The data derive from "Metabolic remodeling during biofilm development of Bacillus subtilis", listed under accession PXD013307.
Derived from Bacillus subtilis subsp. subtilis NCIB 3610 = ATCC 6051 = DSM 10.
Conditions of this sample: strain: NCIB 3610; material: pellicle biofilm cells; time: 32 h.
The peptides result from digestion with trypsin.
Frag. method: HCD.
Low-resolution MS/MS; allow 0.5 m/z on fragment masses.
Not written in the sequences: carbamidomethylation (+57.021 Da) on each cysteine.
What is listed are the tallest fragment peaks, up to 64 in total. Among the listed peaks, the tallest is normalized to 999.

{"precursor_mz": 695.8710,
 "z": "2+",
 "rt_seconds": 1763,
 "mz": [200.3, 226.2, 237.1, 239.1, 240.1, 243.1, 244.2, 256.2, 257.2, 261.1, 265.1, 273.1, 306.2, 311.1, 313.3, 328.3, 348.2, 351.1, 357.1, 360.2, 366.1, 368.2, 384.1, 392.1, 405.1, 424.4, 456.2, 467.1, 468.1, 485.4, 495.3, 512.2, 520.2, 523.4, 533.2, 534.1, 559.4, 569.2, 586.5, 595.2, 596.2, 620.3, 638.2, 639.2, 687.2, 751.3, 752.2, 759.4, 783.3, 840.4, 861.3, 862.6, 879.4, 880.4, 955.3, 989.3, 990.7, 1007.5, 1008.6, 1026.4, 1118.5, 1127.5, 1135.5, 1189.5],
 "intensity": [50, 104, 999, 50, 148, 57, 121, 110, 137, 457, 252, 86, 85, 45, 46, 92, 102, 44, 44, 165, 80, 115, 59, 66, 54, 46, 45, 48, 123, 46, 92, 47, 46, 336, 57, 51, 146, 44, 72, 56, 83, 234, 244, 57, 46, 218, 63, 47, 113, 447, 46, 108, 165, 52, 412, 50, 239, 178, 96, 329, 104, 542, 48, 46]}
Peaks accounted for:
261.1 y2 +NK
360.2 y3 +V
523.4 y4 +Y
638.2 y5 +D
751.3 y6 +L
879.4 y7 +Q
1007.5 y8 +Q
1135.5 y9 +Q
256.2 b3 +AIA
384.1 b4 +Q
512.2 b5 +Q
243.1 y2-H2O
244.2 y2-NH3
620.3 y5-H2O
861.3 y7-H2O
989.3 y8-H2O
1118.5 y9-NH3
559.4 y9-H2O 2+
1189.5 y10-NH3
366.1 b4-H2O
495.3 b5-NH3
639.2 y5 M+1
752.2 y6 M+1
880.4 y7 M+1
1008.6 y8 M+1
Sequences that fit:
1) AIAQQQLDYVNK [99%]
Theoretical neutral mass: 1389.7252 Da
Error: +1.6 ppm
Bond coverage: 8 of 11
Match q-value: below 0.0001
Source protein: Polyketide synthase PksR (pksR, O31784)
Protein positions: 1977-1988
Taxon: Bacillus subtilis
Order not fixed by the main ion series: A1-A3, N11-K12